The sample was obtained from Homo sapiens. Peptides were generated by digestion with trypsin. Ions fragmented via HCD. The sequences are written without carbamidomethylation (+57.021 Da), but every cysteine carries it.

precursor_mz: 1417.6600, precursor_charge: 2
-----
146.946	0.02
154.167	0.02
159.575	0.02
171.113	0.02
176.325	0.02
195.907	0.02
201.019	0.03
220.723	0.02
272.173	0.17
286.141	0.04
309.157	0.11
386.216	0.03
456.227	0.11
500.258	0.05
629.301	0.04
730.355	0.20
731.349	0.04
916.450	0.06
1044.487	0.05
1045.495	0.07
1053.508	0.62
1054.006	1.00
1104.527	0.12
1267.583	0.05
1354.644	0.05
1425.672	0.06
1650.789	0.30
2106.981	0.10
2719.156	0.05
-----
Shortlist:
1) VADVNDNPPN[Deamidated]FPQASYSTSVTENNPR [0.70]
2) VADVN[Deamidated]DNPPNFPQASYSTSVTENNPR [0.10]
3) VADVNDNPPNFPQASYSTSVTENNPR at M+1 [0.10]
4) VADVNDN[Deamidated]PPNFPQASYSTSVTENNPR [0.10]
Protein: Protocadherin gamma-A5 (PCDHGA5, Q9Y5G8) | Position in protein: 442-467 | Measured neutral mass: 2833.305 Da
Ion assignments (first sequence): 1054.006 [y19^2] | 1650.789 [y15] | 730.355 [y6] | 272.173 [y2] | 1104.527 [y10] | 309.157 [internal NPP] | 2106.981 [y19] | 1045.495 [y19-NH3^2] | 1425.672 [y13] | 916.450 [y8] | 1354.644 [y12] | 500.258 [y4] | 1267.583 [y11] | 286.141 [b3] | 629.301 [y5] | 386.216 [y3] | 171.113 [b2]